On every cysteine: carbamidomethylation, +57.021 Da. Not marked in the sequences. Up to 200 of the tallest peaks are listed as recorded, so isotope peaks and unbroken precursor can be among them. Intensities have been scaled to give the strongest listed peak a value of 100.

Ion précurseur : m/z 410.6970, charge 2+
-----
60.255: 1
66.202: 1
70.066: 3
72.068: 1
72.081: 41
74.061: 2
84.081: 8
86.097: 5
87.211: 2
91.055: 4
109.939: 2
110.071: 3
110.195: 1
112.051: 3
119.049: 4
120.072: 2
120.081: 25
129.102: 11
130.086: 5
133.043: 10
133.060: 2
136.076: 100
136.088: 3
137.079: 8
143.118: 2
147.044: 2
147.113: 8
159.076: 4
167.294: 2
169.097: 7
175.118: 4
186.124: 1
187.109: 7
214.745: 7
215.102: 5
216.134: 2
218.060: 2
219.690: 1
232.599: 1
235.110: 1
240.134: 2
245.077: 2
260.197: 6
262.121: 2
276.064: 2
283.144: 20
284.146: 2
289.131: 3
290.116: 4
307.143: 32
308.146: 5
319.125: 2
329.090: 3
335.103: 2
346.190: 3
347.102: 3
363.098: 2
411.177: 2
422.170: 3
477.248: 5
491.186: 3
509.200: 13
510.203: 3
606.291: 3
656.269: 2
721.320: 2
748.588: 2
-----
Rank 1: VDEGCLK
How sure: 99%
Other possibilities: none
Chemical formula: C33H57N9O13S
Mass error: -0.3 ppm
Cleavages seen: 5 of 6
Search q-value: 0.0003
Precursor neutral mass: 819.379 Da
Ions assigned: 147.113 = y1, 260.197 = y2, 477.248 = y4, 606.291 = y5, 721.320 = y6, 215.102 = b2, 129.102 = y1-H2O, 130.086 = y1-NH3, 656.269 = b6-H2O, 187.109 = a2, 329.090 = EGC-H2O internal, 347.102 = EGC internal, 72.081 = immonium V, 84.081 = immonium K-NH3, 86.097 = immonium L/I, 133.043 = immonium C(cam)

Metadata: Organisms in this study: Bos taurus and Mus musculus. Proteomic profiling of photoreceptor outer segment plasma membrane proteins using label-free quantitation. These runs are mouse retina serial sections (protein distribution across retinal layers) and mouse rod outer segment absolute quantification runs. Conditions of this sample: material: retina serial section; section number: 4. Digested with trypsin. Note that the data were acquired on Q Exactive HF with HCD fragmentation.